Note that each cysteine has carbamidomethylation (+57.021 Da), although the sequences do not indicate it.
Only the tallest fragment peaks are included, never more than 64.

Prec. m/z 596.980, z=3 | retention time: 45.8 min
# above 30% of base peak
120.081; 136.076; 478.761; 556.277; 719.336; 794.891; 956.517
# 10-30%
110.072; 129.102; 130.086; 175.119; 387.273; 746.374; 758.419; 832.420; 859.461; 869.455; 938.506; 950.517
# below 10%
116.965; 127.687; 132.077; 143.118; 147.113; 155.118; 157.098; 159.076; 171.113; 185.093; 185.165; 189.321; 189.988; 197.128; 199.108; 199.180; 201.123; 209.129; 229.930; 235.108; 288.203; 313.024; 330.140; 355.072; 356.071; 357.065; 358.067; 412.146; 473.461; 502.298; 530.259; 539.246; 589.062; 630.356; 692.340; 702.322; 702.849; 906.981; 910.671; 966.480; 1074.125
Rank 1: (+42.01)-IAQSDYIPTQQDVLR (99%)
Modified residues: acetylation on the N-terminus | Molecular formula: C78H125N21O27 | From protein: Guanine nucleotide-binding protein G(i) subunit alpha-2 (GNAI2, P04899) | Position in protein: 163-177 | Taxon: Homo sapiens | Neutral mass: 1787.918 Da
Identified fragments:
175.119	y1
288.203	y2
387.273	y3
502.298	y4
630.356	y5
758.419	y6
859.461	y7
956.517	y8
478.761	y8(2+)
938.506	y8-H2O
209.129	b2-H2O
539.246	b5-H2O
171.113	internal-PT-CO
199.108	internal-PT
136.076	Imm-Y

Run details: The biological material was derived from Homo sapiens. The protease used was trypsin. Acquired with HCD fragmentation.